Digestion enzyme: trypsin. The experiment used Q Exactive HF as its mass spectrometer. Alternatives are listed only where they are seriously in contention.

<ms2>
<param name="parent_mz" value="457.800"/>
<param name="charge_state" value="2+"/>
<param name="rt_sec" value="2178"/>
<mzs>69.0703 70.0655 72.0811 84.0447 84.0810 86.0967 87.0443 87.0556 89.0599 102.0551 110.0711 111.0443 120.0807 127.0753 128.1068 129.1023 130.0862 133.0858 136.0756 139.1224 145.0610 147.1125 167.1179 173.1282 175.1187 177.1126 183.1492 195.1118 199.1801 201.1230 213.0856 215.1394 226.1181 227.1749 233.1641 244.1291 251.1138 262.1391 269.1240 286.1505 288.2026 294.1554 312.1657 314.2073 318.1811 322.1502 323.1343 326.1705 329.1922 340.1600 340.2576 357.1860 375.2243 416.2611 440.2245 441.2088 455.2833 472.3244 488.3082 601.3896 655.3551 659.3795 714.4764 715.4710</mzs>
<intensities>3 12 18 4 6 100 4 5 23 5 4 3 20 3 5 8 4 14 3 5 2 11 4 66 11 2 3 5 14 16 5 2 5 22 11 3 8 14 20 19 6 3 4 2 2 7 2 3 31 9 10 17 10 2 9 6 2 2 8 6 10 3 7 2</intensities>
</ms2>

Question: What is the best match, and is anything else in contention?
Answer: SIILLIDK
ID confidence: almost certain, 99%
Other contenders: n/a

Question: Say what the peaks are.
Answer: y1 (147.1125) | y2 (262.1391) | y3 (375.2243) | y4 (488.3082) | y5 (601.3896) | y6 (714.4764) | b2 (201.1230) | b3 (314.2073) | y1-H2O (129.1023) | y1-NH3 (130.0862) | y2-H2O (244.1291) | a2 (173.1282) | IIL internal (340.2576) | LLID internal (455.2833) | Imm-K-NH3 (84.0810) | Imm-L/I (86.0967)